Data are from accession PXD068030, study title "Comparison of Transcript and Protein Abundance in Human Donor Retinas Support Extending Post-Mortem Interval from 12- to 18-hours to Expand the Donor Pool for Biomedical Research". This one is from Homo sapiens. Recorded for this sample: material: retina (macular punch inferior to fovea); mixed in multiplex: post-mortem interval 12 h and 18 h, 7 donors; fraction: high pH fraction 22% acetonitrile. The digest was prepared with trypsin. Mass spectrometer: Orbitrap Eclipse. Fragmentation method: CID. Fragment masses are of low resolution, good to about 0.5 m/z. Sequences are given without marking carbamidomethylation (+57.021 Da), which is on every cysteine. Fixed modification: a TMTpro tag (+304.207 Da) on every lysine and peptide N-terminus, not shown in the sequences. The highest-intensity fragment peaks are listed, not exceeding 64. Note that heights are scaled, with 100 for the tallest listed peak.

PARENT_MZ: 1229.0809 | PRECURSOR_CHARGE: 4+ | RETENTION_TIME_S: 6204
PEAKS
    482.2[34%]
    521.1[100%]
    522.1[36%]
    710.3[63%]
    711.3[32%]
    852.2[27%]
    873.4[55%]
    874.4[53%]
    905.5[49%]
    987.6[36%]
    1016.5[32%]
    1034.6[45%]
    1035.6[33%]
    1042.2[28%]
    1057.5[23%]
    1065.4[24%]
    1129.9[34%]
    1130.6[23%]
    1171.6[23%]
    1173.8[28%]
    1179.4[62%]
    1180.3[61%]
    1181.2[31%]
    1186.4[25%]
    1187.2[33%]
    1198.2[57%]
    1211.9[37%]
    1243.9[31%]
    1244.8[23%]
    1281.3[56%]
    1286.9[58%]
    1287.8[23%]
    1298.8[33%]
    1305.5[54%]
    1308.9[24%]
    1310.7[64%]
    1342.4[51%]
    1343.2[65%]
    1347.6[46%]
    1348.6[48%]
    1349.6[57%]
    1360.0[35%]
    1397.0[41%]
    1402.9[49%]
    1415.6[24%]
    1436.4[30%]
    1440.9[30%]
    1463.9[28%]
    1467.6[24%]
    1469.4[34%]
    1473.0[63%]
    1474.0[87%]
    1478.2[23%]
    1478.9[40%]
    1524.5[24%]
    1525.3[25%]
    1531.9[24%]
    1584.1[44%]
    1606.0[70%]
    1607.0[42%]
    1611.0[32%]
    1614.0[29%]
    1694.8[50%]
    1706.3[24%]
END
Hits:
1) VSDTVVEPYN(deam)ATLSIHQLVEN(deam)TDETYCIDNEALYDICFR | 0.50
2) VSDTVVEPYN(deam)ATLSIHQ(deam)LVENTDETYCIDNEALYDICFR | 0.20
3) VSDTVVEPYN(deam)ATLSIHQLVENTDETYCIDN(deam)EALYDICFR | 0.05
The doubt is over which residue is modified.
Labelled peaks for the leading candidate: 482.2 y3+, 710.3 y5+, 711.3 y5+ 13C, 873.4 y6+, 905.5 b6+, 1034.6 b7+, 1035.6 b7+ 13C, 1057.5 y8+, 1186.4 y9+ or b19++, 1308.9 b21++, 1415.6 y11+, 1531.9 b25++, 1694.8 b13+